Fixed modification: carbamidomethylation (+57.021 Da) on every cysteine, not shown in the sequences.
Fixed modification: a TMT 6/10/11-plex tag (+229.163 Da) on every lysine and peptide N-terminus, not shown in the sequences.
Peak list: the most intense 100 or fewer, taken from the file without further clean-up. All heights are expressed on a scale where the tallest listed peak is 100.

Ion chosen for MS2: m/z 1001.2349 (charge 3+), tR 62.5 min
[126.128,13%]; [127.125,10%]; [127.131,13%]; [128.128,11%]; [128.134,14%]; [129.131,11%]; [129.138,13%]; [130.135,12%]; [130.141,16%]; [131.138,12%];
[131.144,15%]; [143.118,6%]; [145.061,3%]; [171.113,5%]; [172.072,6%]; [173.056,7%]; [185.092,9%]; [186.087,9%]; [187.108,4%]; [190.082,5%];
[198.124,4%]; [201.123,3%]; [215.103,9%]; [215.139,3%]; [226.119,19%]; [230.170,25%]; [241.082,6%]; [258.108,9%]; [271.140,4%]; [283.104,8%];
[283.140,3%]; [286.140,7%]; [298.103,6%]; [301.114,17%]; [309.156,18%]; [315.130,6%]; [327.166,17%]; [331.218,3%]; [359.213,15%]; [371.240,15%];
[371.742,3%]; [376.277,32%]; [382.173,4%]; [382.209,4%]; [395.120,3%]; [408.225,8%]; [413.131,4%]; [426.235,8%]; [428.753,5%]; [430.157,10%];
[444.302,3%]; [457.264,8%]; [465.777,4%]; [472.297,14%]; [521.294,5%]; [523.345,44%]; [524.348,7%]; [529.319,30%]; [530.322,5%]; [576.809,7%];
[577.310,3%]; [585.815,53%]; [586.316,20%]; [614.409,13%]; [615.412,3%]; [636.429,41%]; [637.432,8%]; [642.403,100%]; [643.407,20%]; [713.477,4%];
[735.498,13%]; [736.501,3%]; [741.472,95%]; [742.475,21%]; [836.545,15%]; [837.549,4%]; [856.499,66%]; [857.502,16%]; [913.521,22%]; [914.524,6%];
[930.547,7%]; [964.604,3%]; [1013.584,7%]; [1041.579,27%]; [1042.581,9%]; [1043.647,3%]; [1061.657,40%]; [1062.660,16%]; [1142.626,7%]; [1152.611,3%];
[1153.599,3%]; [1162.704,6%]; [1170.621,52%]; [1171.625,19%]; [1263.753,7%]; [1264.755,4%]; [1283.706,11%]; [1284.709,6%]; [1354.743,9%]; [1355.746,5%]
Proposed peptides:
1) ELGLVDGQELAVADVTTPQTVLFK - very high
PTMs: only the fixed ones
Formula: C130[13C]8H227N29[15N]2O42
Error: +1.3 ppm
Share of listed intensity explained: 85%
Cleavages seen: 20 of 23
Protein match: NEDD8-activating enzyme E1 catalytic subunit (Uba3, Q99MI7)
Species: Rattus norvegicus
Precursor neutral mass: 3000.683 Da
Assigned peaks: 126.128 = reporter, 127.125 = reporter, 127.131 = reporter, 128.128 = reporter, 128.134 = reporter, 129.131 = reporter, 129.138 = reporter, 130.135 = reporter, 130.141 = reporter, 131.138 = reporter, 131.144 = reporter, 143.118 = int(LG-CO), 145.061 = int(DG-CO), 171.113 = int(LG), 173.056 = int(DG), 186.087 = int(GQ), 187.108 = int(VD-CO), 198.124 = int(PQ-CO), 201.123 = int(VT), 215.103 = int(VD), 226.119 = int(PQ), 230.170 = intact tag, 258.108 = int(QE), 286.140 = int(VAD), 301.114 = int(DGQ), 309.156 = int(TPQ-H2O), 315.130 = int(GQE), 327.166 = int(TPQ), 331.218 = a1, 359.213 = b1, 376.277 = y1, 426.235 = int(PQTV), 430.157 = int(DGQE), 444.302 = a2, 472.297 = b2, 523.345 = y2, 524.348 = y2 M+1, 529.319 = b3, 530.322 = b3 M+1, 614.409 = a4, 615.412 = a4 M+1, 636.429 = y3, 637.432 = y3 M+1, 642.403 = b4, 643.407 = b4 M+1, 713.477 = a5, 735.498 = y4, 736.501 = y4 M+1, 741.472 = b5, 742.475 = b5 M+1, 836.545 = y5, 837.549 = y5 M+1, 856.499 = b6, 857.502 = b6 M+1, 913.521 = b7, 914.524 = b7 M+1, 964.604 = y6, 1013.584 = a8, 1041.579 = b8, 1042.581 = b8 M+1, 1043.647 = y7-H2O, 1061.657 = y7, 1062.660 = y7 M+1, 1142.626 = a9, 1152.611 = b9-H2O, 1153.599 = b9-NH3, 1162.704 = y8, 1170.621 = b9, 1171.625 = b9 M+1, 1263.753 = y9, 1264.755 = y9 M+1, 1283.706 = b10, 1284.709 = b10 M+1, 1354.743 = b11, 1355.746 = b11 M+1

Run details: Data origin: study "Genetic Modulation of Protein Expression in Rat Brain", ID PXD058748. The sample was sourced from Rattus norvegicus. The proteins had been digested by trypsin. Mass spectrometer Orbitrap Fusion, fragmentation HCD.